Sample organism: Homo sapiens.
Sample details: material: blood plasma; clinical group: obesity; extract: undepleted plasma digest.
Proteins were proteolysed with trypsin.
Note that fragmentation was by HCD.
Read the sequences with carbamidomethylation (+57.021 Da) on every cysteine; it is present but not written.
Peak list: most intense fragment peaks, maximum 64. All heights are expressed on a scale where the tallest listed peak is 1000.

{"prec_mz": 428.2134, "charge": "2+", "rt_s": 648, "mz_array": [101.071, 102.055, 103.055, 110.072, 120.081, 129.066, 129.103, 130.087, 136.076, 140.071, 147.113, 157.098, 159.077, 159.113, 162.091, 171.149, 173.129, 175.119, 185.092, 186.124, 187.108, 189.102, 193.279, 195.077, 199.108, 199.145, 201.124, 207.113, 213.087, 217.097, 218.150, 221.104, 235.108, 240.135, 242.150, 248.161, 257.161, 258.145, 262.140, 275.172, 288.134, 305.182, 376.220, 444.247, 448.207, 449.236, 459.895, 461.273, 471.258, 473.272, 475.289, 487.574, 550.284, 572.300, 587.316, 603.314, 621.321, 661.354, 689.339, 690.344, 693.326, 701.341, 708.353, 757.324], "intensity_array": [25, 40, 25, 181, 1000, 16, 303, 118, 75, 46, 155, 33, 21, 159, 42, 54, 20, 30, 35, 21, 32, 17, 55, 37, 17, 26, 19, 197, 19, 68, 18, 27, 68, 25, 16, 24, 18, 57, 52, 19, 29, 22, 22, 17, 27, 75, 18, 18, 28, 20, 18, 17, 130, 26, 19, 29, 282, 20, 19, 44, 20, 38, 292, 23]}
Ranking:
1. FSAASSASK (0.98)
Mods: none | Calculated mass: 854.4134 Da | Precursor mass error: -1.3 ppm | Share of listed intensity explained: 62% | Bond coverage: 5 of 8 | From protein: M-phase phosphoprotein 9 (MPHOSPH9, Q99550) | Observed mass: 854.412 Da | Order not shown by the fragments: A4-S6, A7-S8
Annotated peaks: immonium F (120.081), y1-18 (129.103), y8 (708.353), y7 (621.321), a2 (207.113), y1 (147.113), y6 (550.284), y1-17 (130.087), b2-18 (217.097), b2 (235.108), y8-18 (690.344), y7-18 (603.314), b3-18 (288.134), y3 (305.182), internal SA (159.077)